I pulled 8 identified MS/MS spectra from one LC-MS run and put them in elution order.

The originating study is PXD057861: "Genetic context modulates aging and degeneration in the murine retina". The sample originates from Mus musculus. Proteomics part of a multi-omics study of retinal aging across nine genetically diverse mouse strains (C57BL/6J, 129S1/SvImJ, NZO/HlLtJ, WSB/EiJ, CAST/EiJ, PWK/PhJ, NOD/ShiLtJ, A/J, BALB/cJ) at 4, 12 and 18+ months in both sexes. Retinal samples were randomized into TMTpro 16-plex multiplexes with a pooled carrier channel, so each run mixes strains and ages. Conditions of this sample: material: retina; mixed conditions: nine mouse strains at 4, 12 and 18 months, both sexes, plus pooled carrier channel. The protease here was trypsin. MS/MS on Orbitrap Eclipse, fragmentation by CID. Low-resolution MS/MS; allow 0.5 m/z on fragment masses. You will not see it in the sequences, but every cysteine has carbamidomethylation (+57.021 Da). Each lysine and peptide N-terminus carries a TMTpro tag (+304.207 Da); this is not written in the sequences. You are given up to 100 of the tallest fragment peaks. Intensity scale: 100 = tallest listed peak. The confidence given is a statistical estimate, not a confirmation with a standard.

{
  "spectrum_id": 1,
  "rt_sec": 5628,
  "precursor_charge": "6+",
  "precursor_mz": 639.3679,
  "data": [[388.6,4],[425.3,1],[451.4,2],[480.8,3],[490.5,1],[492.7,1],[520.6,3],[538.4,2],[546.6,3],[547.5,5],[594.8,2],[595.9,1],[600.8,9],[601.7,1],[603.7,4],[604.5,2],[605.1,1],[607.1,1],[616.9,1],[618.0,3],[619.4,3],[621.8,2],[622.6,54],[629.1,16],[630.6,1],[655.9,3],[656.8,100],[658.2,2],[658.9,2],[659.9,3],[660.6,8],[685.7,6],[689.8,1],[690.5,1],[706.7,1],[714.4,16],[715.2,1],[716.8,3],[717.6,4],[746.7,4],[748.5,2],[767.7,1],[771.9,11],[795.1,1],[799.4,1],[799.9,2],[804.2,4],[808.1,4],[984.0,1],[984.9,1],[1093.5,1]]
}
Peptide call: SQVETEDLILKPGVVHVIDIDRGEEK
ID confidence: 90%
Mods: only the fixed ones | Chemical formula: C151[13C]21H287N37[15N]6O53
Identified fragments:
y11²⁺ 808.1
y15³⁺ 656.8
b3 +SQV 619.4

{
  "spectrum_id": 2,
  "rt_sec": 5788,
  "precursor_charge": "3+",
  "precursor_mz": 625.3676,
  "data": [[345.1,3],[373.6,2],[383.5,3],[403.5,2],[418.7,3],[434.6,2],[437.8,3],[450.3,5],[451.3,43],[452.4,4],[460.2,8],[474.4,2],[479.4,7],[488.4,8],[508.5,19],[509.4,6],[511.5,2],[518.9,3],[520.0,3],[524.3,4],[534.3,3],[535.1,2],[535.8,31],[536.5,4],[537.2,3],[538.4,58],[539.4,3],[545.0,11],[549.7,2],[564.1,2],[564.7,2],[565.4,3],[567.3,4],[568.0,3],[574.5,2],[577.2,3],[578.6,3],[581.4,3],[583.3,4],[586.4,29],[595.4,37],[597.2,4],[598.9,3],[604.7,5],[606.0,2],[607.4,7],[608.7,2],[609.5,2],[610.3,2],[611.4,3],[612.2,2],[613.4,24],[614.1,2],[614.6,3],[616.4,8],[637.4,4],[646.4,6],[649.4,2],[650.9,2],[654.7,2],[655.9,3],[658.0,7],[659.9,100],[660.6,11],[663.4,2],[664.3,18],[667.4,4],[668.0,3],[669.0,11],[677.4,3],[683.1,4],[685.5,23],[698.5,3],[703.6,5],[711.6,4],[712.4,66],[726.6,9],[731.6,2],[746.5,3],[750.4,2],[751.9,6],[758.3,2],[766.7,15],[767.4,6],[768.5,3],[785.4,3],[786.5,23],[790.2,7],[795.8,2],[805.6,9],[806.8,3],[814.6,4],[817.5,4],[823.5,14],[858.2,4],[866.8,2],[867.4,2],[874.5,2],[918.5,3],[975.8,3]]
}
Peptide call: GAAELAGTLTFSK
ID confidence: 99%
Mods: only the fixed ones | Chemical formula: C72[13C]14H142N16[15N]4O25
Identified fragments:
y1 +K 451.3
y2 +S 538.4
y3 +F 685.5
y4 +T 786.5
b5 746.5
b6 +A 817.5
b7 +G 874.5
b9²⁺ +TL 545.0
b10²⁺ +T 595.4
b11²⁺ +F 669.0
b12²⁺ +S 712.4
b9-H2O²⁺ 535.8
b10-H2O²⁺ 586.4
b11-H2O²⁺ 659.9
y1 M+1 452.4
y2 M+1 539.4

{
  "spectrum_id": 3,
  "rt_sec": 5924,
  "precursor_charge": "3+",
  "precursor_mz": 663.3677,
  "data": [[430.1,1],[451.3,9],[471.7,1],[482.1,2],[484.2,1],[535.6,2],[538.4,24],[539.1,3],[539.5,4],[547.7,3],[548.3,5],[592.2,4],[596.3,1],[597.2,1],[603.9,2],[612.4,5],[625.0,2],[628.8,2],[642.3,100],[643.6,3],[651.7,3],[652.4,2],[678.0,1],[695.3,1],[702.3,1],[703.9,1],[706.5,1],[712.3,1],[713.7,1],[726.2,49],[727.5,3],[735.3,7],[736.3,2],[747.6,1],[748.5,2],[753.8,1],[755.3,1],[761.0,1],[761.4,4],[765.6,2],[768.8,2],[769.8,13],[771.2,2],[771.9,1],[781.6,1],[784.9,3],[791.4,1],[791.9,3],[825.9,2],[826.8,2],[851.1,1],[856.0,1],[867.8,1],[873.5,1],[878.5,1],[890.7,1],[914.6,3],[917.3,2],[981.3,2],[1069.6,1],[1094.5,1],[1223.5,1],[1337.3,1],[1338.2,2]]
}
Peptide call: LSEMTDLENISK
ID confidence: 90%
Mods: only the fixed ones | Chemical formula: C73[13C]14H148N16[15N]4O29S
Identified fragments:
y1 +K 451.3
y2 +S 538.4
y3 +I 651.7
b7²⁺ 547.7
b10²⁺ +ENI 726.2
b11²⁺ +S 769.8

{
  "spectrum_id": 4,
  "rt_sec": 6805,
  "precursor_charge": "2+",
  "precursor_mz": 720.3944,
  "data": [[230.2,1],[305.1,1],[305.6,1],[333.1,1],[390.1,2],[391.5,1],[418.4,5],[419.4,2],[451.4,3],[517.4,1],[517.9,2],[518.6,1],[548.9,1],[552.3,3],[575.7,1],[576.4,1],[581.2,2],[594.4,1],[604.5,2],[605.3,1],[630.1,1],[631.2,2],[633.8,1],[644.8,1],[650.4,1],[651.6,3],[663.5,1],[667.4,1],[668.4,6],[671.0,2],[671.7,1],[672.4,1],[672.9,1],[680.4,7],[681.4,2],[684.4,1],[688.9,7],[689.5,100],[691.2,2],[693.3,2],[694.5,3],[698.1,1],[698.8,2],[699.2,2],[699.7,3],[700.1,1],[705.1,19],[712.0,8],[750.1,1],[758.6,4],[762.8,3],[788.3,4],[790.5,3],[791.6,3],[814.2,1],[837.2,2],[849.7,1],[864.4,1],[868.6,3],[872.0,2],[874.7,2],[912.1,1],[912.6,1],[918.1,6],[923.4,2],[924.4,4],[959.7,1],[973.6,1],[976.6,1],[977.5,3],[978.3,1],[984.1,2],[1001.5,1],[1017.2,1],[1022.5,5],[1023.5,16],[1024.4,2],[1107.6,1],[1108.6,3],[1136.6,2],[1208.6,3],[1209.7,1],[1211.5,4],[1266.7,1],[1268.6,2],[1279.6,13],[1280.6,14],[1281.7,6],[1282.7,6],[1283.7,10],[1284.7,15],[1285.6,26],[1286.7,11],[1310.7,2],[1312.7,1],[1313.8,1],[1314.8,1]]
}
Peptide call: IVSWWMTGR
ID confidence: 90%
Mods: only the fixed ones | Chemical formula: C61[13C]7H103N15[15N]2O15S
Identified fragments:
y7 923.4
y8 +V 1022.5
b1 +I 418.4
b4 +VSW 790.5
b7 +WMT 1208.6
b1 M+1 419.4
b7 M+1 1209.7

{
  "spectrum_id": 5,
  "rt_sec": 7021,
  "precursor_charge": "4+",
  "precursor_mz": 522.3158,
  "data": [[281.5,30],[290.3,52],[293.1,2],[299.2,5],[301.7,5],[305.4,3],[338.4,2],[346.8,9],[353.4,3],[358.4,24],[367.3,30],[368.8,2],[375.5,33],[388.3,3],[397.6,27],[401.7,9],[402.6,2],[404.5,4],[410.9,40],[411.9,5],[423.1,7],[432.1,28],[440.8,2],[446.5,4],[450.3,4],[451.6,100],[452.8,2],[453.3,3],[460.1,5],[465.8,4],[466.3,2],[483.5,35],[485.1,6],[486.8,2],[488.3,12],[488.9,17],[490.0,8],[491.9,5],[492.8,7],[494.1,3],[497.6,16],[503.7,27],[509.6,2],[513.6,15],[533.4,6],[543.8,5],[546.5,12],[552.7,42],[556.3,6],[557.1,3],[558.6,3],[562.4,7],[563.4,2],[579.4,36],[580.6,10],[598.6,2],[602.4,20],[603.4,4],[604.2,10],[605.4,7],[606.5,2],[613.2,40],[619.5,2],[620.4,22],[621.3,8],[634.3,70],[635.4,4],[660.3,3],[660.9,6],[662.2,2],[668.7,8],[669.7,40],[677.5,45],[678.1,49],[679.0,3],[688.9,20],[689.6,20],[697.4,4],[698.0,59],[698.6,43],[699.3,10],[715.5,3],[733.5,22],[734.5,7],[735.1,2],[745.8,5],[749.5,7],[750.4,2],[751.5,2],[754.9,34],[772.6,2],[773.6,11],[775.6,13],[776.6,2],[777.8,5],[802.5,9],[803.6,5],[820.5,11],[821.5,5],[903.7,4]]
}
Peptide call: VESLSYQLLGLQK
ID confidence: 99%
Mods: only the fixed ones | Chemical formula: C83[13C]14H162N18[15N]4O27
Identified fragments:
y1 +K 451.6
y2 +Q 579.4
y2²⁺ 290.3
y3²⁺ +L 346.8
y4 +G 749.5
y4²⁺ 375.5
y5²⁺ +L 432.1
y6²⁺ +L 488.3
y7²⁺ +Q 552.7
y8²⁺ +Y 634.3
y9²⁺ +S 677.5
b1 +V 404.5
b2 +E 533.4
b3 +S 620.4
b4 +L 733.5
b5 +S 820.5
b8²⁺ +YQL 613.2
b9²⁺ +L 669.7
b10²⁺ +G 698.0
b11²⁺ +L 754.9
b3-H2O 602.4
b5-H2O 802.5
b6-H2O²⁺ 483.5
b3-H2O M+1 603.4
b3 M+1 621.3
b4 M+1 734.5
y4 M+1 750.4
b5-H2O M+1 803.6
b5 M+1 821.5

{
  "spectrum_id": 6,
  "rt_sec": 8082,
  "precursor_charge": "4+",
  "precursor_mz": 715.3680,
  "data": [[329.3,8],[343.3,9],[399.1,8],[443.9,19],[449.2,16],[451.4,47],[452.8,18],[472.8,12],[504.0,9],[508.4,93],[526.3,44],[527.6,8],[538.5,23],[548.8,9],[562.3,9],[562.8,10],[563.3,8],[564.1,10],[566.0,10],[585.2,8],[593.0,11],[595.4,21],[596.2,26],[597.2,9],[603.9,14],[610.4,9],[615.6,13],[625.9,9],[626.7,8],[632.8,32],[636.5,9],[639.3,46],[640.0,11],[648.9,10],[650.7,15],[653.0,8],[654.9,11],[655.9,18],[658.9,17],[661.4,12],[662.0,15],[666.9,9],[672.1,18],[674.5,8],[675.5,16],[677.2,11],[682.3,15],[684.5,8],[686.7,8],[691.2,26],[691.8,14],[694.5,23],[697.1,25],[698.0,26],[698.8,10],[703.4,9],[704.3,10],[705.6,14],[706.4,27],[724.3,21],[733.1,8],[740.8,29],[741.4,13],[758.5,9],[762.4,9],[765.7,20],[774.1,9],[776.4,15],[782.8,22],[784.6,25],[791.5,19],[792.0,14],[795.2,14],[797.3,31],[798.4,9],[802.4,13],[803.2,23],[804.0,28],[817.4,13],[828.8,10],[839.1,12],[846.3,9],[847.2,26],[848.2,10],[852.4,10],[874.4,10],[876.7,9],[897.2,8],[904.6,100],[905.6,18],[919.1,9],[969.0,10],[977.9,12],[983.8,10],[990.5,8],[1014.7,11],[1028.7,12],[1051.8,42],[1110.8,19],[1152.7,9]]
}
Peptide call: LGSLTQFPNFETACWYMGK
ID confidence: 99%
Mods: only the fixed ones | Chemical formula: C119[13C]14H198N26[15N]4O35S2
Identified fragments:
y1 +K 451.4
y2 +G 508.4
y3 +M 639.3
y4 +Y 802.4
b4 675.5
b7 +TQF 1051.8
b7²⁺ 526.3
b10²⁺ +PNF 705.6
b16²⁺ 1110.8
b5-H2O 758.5
b6 or y12²⁺ 904.6

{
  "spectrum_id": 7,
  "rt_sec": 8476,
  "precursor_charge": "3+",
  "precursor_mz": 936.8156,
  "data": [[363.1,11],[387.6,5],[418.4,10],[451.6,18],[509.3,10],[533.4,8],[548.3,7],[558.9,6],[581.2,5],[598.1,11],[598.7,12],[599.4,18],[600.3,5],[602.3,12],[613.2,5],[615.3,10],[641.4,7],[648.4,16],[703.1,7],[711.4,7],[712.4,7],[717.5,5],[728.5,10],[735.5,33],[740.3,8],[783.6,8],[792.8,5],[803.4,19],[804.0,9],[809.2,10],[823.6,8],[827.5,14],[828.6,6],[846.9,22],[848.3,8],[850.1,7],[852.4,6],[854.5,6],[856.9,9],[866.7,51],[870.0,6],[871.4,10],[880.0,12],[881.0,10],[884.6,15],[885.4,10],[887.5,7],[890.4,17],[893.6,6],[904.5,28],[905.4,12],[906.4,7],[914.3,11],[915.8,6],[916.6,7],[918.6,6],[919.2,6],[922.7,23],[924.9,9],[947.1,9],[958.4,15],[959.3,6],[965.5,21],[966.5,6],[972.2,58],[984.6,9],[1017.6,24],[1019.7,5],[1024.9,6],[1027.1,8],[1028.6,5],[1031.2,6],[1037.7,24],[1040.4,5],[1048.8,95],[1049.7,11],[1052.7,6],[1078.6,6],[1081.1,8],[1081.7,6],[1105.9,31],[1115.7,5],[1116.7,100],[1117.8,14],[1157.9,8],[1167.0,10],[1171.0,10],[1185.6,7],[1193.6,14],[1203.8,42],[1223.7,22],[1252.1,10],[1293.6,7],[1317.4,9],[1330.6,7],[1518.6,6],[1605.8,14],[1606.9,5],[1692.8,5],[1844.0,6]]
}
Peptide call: LVEEEIVSPSDLDLVMSDGLGMR
ID confidence: 99%
Mods: only the fixed ones | Chemical formula: C114[13C]7H203N27[15N]2O42S2
Identified fragments:
y5 533.4
y6 +D 648.4
y7 +S 735.5
y9 +VM 965.5
y10 +L 1078.6
y11 +D 1193.6
y13²⁺ +DL 711.4
y15 +PS 1605.8
y15²⁺ 803.4
y16 +S 1692.8
y16²⁺ 846.9
b1 +L 418.4
b5 904.5
b6²⁺ +I 509.3
b7 +V 1116.7
b8 +S 1203.8
b14 1844.0
b14²⁺ 922.7
b15²⁺ +V 972.2
b16²⁺ +M 1037.7
b17²⁺ +S 1081.1
b19²⁺ +DG 1167.0
b20²⁺ +L 1223.7
b21²⁺ +G 1252.1
y7-H2O 717.5
b13-H2O²⁺ 856.9
b16-H2O²⁺ 1028.6
y19²⁺ or b6 1017.6
b5 M+1 905.4
y9 M+1 966.5
b7 M+1 1117.8
y15 M+1 1606.9

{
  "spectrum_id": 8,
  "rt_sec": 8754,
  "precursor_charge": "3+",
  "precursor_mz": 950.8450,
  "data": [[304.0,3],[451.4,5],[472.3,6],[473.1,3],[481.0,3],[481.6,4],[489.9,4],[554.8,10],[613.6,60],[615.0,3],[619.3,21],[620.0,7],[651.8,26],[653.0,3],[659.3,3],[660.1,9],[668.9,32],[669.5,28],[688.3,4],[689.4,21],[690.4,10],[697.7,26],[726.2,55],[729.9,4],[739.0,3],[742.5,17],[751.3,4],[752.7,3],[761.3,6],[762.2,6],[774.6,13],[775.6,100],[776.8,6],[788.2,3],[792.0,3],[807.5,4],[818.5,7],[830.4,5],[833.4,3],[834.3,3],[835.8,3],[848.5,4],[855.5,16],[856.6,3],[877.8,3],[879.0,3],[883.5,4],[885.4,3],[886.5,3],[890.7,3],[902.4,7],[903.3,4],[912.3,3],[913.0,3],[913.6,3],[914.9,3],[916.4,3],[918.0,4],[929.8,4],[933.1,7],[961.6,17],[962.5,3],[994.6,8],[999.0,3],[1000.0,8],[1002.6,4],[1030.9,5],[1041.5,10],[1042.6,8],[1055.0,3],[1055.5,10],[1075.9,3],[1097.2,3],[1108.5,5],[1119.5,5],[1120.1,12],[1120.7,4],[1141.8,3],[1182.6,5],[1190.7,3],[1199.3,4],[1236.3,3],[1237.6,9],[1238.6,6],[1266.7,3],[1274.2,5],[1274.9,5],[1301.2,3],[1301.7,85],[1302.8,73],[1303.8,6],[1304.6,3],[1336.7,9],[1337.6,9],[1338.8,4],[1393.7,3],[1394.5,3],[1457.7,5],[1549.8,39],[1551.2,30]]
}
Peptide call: NNIDSIFEVGGVPYSVLEPVLER
ID confidence: 99%
Mods: only the fixed ones | Chemical formula: C123[13C]7H205N29[15N]2O40
Identified fragments:
y5 613.6
y6 +E 742.5
y7 +L 855.5
y9 +SV 1041.5
y11 +PY 1301.7
y11²⁺ 651.8
y13 +GV 1457.7
y15²⁺ +VG 807.5
b4 761.3
b5 +S 848.5
b6 +I 961.6
b7 +F 1108.5
b7²⁺ 554.8
b8 +E 1237.6
b8²⁺ 619.3
b9 +V 1336.7
b9²⁺ 668.9
b10 +G 1393.7
b11²⁺ +G 726.2
b12 +V 1549.8
b12²⁺ 775.6
b17²⁺ 1055.5
b18²⁺ +E 1120.1
y7 M+1 856.6
b6 M+1 962.5
b8 M+1 1238.6
y11 M+1 1302.8
b9 M+1 1337.6